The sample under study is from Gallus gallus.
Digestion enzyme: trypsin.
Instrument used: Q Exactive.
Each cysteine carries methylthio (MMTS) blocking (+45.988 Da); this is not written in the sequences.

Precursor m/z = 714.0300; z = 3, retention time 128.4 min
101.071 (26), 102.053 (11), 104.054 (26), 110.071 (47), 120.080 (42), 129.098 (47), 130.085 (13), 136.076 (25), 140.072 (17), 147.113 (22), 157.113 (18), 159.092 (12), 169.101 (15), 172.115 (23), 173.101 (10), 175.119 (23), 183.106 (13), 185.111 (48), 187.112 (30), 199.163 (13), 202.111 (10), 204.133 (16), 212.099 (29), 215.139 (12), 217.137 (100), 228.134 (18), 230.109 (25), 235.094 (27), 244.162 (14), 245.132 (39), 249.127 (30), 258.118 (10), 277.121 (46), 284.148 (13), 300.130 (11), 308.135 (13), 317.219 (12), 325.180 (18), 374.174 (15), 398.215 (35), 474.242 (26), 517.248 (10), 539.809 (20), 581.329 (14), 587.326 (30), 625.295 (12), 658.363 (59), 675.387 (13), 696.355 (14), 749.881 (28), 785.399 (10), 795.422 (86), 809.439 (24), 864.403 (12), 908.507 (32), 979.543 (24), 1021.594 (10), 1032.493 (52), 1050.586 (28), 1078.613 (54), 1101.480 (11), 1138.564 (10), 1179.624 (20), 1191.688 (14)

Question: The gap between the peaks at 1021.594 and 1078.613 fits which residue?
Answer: Peak-to-peak difference 57.019; matches glycine (G), residue mass 57.021.

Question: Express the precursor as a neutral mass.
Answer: The value is 2139.068 Da, the product of (m/z − 1.00728) and 3.

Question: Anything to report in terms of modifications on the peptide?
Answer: No, none to report.

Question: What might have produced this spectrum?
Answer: QTINNACGTIGLIHAIANNR
Confidence in the match: high
Next best: -

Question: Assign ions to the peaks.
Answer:
101.071: a1
110.071: Imm-H
175.119: y1
300.130: int. NNA
398.215: y7 2+
474.242: y4
539.809: y10 2+
587.326: y5
625.295: b6-NH3
658.363: y6
675.387: y13 2+
749.881: y14 2+
785.399: y15 2+
795.422: y7
908.507: y8
1021.594: y9
1078.613: y10
1101.480: b11-H2O
1191.688: y11